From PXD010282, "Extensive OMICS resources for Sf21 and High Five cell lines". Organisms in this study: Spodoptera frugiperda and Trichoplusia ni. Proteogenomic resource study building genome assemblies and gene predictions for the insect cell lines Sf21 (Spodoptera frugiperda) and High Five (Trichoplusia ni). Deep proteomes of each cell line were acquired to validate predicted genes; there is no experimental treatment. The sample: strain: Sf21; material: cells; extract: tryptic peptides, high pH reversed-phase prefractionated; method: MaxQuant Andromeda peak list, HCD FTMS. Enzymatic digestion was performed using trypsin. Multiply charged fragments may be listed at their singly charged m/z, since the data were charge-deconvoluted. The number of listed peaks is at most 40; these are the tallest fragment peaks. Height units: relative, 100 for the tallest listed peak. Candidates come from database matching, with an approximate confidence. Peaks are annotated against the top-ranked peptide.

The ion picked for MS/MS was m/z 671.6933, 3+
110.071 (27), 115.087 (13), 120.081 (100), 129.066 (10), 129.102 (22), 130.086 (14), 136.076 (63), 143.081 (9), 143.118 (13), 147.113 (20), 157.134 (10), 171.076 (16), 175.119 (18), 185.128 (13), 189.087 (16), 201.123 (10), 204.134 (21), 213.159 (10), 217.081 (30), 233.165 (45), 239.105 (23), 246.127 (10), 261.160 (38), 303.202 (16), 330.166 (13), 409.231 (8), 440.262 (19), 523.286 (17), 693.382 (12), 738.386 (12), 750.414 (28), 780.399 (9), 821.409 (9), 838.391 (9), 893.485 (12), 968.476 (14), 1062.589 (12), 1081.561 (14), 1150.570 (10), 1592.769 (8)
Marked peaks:
mz,ion
110.071,imm(H)
129.102,y(1)-18
130.086,y(1)-17
136.076,imm(Y)
147.113,y(1)
189.087,a(2)
204.134,y(2)
217.081,b(2)
303.202,y(3)
330.166,b(3)
523.286,y(5)
750.414,y(8)
838.391,b(7)
1062.589,y(12)
1150.570,b(11)
Peptide: TDLLEEHLAAGLGGLGYVGK
Certainty: 0.99
Modifications: none
Molecular formula: C90H145N23O29
Calculated mass: 2012.0579 Da
Share of listed intensity explained: 41%
Cleavages seen: 10 of 19
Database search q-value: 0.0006
Order not shown by the fragments: T1-D2, L4-H7, A9-G11, G13-L15, G16-Y17